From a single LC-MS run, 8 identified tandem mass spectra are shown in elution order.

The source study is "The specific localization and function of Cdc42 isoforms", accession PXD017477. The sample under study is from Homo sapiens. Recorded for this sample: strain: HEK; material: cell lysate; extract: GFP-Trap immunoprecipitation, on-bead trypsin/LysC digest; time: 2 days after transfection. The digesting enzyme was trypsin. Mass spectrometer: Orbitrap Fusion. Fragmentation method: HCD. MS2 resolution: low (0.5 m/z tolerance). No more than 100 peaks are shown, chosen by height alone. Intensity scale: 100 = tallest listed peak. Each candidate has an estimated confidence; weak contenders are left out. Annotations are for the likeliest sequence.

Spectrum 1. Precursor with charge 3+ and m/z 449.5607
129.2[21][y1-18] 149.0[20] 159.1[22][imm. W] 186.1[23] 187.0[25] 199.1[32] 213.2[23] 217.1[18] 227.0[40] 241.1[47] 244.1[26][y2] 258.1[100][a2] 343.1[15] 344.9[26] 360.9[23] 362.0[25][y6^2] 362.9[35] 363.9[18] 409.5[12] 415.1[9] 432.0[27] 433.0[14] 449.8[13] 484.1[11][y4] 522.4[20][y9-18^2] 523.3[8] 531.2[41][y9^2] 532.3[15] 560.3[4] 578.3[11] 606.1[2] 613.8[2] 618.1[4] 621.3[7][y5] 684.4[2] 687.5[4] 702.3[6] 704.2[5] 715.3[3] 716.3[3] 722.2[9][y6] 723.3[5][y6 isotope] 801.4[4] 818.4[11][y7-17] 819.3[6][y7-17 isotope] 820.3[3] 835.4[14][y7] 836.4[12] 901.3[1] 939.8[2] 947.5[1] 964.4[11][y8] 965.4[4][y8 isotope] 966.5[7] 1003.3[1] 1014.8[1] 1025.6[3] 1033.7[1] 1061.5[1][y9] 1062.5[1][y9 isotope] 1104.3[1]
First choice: WVPEITHHCPK
Confidence: probable, 90%
Source protein: Cell division control protein 42 homolog (CDC42, P60953) | Protein positions: 97-107 | Taxon: Homo sapiens

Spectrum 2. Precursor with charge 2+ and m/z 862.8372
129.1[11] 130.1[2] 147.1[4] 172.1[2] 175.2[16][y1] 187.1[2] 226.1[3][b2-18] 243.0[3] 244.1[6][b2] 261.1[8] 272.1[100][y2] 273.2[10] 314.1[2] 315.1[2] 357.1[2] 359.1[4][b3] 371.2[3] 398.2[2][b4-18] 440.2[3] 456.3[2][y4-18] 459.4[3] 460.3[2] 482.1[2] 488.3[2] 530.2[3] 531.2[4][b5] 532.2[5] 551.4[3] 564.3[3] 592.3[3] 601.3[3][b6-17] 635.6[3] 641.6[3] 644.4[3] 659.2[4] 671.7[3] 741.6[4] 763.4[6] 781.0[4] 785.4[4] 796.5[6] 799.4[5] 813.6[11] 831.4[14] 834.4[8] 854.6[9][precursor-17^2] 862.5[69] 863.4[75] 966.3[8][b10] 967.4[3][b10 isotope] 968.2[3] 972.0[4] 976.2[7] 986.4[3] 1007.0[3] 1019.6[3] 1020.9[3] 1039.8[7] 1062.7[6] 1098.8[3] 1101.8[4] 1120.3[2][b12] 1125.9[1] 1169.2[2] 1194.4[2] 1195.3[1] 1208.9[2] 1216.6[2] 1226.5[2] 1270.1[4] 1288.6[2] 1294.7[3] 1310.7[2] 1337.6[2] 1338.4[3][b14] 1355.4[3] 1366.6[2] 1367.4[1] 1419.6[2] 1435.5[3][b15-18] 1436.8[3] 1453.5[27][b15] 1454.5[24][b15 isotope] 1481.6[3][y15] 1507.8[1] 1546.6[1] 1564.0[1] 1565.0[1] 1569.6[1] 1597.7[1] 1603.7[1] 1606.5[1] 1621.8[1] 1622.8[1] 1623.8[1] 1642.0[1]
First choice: KDDGDSMCGGPGMSDPR
Confidence: probable, 90%
Source protein: CLIP-associating protein 2 (CLASP2, O75122) | Protein positions: 969-985 | Taxon: Homo sapiens

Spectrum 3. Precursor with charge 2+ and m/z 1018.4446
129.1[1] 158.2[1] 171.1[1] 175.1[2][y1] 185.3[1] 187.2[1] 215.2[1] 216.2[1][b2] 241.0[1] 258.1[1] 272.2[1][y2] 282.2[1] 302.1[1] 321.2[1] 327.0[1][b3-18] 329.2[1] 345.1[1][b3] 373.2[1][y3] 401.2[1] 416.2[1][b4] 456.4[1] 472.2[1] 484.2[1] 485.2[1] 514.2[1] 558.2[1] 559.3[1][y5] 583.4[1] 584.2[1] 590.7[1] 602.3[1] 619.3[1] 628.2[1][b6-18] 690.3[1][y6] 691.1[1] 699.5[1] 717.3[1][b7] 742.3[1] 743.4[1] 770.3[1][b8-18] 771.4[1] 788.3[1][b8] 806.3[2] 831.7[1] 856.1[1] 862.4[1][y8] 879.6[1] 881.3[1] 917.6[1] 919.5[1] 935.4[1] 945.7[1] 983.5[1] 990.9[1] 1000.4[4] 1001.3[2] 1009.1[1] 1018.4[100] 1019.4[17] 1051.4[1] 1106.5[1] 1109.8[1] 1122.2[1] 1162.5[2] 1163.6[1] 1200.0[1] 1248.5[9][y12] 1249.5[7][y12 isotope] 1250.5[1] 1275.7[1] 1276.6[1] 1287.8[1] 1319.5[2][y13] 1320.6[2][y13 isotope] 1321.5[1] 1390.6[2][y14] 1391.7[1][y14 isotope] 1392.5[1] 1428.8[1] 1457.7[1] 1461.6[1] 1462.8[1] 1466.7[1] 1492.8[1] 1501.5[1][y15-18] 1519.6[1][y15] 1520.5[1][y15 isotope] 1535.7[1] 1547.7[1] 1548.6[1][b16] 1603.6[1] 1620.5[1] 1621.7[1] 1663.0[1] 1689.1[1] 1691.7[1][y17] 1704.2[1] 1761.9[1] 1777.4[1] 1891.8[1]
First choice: SQEATEAAPSCVGDMADTPR
Confidence: probable, 90%
Source protein: Septin-9 (SEPTIN9, Q9UHD8) | Protein positions: 238-257 | Taxon: Homo sapiens

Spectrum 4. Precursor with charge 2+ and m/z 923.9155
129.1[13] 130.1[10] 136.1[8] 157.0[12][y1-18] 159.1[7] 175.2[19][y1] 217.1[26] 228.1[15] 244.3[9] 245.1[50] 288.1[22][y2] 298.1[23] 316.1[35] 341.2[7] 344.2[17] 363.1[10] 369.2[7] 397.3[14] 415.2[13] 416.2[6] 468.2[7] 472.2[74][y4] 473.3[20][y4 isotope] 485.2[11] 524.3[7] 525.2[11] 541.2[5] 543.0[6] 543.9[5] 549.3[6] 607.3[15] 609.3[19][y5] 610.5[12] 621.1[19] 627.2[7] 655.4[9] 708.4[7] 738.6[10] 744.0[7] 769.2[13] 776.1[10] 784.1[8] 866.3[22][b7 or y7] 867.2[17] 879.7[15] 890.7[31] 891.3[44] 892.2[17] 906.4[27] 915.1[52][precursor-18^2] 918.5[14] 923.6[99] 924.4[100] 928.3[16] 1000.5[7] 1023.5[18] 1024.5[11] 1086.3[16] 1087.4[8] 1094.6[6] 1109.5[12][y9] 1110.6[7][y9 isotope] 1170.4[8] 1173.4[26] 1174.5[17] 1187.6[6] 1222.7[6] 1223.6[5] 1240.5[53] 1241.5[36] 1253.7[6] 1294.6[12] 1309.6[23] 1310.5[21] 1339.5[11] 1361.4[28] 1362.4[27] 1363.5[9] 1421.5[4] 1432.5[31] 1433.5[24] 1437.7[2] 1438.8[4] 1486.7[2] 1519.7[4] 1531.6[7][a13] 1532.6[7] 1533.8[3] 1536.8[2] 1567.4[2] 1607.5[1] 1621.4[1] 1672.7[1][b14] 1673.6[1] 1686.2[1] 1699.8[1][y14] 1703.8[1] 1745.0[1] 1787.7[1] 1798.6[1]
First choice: M[+15.9949]LVQCM[+15.9949]QDQEHPSIR
Confidence: probable, 90%
Source protein: Importin-5 (IPO5, O00410) | Protein positions: 176-190 | Taxon: Homo sapiens

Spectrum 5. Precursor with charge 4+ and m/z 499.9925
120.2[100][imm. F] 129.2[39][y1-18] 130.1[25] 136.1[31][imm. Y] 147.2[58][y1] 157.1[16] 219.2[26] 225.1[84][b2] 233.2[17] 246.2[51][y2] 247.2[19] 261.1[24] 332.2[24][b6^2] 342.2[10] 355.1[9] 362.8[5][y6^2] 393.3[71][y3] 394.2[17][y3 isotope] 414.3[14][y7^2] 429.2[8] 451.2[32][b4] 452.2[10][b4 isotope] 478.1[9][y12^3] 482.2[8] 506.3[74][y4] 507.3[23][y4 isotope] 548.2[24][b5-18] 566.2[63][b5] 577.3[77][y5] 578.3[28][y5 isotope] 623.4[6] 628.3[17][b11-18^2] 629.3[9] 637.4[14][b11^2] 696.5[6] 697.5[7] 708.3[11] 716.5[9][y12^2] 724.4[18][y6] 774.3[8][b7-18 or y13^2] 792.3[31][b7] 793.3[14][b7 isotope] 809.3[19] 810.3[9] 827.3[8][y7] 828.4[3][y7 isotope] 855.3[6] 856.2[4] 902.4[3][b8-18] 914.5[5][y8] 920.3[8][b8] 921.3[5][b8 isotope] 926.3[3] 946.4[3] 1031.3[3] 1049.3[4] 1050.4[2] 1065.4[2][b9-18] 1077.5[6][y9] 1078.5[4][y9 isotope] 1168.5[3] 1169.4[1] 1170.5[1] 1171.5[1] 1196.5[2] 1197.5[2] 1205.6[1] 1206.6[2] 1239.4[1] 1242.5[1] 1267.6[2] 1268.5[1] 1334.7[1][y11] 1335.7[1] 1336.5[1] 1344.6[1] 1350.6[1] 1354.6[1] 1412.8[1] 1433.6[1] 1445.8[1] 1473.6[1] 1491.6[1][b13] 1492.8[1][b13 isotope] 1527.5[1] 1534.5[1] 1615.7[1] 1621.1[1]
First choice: HSPEDPEKYSCFALFVK
Confidence: probable, 90%
Source protein: DNA-dependent protein kinase catalytic subunit (PRKDC, P78527) | Protein positions: 693-709 | Taxon: Homo sapiens

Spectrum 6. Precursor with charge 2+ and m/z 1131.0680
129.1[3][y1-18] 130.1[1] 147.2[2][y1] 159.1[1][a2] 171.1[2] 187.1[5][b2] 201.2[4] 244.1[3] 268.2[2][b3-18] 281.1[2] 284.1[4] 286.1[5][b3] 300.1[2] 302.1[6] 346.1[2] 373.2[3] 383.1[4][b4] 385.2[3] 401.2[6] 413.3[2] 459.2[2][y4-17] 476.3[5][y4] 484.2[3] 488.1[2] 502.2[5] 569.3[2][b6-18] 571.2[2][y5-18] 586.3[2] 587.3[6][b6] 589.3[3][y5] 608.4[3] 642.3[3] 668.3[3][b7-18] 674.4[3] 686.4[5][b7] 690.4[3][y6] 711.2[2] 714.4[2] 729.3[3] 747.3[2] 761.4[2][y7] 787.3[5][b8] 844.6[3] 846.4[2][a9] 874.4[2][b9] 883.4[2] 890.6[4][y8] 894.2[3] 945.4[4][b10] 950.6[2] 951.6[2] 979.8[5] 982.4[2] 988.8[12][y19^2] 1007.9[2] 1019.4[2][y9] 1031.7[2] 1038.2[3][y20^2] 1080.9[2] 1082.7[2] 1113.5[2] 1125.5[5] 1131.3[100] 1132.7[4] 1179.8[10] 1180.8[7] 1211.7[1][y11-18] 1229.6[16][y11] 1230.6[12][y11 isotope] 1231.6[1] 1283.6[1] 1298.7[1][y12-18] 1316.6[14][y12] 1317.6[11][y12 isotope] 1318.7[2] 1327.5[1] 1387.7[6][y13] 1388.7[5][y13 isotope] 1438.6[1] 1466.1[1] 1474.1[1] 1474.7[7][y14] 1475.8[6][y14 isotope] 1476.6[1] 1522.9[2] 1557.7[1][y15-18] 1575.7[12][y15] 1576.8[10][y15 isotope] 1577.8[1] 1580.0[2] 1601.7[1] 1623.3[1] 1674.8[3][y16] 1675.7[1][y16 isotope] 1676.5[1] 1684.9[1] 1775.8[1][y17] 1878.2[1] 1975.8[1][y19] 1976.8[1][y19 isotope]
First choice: GEVPCTVTSASPLEEATLSELK
Confidence: probable, 90%
Source protein: ATP synthase peripheral stalk subunit OSCP, mitochondrial (ATP5PO, P48047) | Protein positions: 137-158 | Taxon: Homo sapiens

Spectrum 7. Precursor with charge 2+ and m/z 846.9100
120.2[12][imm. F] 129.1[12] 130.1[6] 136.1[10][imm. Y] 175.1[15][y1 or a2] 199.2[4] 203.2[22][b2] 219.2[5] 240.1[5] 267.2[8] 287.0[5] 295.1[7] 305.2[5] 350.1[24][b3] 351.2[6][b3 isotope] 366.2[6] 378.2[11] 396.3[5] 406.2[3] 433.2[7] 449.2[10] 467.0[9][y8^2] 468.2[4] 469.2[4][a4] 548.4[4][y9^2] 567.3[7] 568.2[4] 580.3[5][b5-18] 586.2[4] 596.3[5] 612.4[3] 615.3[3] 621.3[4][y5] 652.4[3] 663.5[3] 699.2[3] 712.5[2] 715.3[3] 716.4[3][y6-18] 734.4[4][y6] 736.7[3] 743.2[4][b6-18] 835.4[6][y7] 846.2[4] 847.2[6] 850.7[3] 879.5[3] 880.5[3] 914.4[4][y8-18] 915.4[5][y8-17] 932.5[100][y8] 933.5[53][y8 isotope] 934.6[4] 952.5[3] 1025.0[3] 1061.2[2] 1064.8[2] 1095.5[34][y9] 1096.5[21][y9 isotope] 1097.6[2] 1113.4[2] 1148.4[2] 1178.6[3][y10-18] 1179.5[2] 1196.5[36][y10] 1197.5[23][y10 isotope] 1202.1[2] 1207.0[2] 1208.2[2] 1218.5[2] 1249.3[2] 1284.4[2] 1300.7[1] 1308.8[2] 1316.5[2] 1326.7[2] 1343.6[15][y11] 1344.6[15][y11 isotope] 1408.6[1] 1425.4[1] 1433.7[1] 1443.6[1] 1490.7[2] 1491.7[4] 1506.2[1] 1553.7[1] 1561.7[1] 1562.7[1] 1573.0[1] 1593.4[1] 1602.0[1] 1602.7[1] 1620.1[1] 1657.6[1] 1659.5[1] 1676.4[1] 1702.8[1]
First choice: MAFFTYPTLTEICR
Confidence: probable, 90%
Source protein: Importin-11 (IPO11, Q9UI26) | Protein positions: 354-367 | Taxon: Homo sapiens

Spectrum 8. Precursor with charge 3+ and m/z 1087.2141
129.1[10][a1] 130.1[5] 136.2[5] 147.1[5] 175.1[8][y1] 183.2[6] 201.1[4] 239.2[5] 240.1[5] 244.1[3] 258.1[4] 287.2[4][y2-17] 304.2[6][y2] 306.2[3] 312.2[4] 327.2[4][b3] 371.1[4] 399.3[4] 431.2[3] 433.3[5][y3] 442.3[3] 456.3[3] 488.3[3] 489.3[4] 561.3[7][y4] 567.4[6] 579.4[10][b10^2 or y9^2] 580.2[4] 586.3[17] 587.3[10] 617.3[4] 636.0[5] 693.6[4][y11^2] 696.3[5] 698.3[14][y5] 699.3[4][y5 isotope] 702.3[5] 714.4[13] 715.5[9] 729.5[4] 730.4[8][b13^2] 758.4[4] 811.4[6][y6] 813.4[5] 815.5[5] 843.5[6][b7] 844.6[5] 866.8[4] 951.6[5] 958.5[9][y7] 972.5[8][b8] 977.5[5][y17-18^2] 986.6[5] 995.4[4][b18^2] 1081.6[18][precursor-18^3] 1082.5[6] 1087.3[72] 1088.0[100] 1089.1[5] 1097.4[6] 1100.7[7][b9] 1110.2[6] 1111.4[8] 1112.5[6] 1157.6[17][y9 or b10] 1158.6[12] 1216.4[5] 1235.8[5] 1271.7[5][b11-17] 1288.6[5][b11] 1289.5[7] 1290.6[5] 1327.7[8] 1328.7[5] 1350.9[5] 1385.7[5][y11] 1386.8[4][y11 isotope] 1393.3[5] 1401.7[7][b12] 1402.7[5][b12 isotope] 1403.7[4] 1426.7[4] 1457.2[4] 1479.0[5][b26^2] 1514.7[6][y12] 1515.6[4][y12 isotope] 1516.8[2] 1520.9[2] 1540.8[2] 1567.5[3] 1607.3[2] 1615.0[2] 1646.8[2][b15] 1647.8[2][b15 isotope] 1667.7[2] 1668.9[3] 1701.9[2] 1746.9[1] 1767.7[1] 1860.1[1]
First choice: RGIQFLQEQGMLGTSVEDIAQFLHQEER
Confidence: secure, 99%
PTMs: none | Monoisotopic mass: 3258.6092 Da | Source protein: Brefeldin A-inhibited guanine nucleotide-exchange protein 2 (ARFGEF2, Q9Y6D5) | Protein positions: 660-687 | Taxon: Homo sapiens | Order not shown by the fragments: R1-I3, Q4-Q7, G10-M11, T14-S15, I19-Q21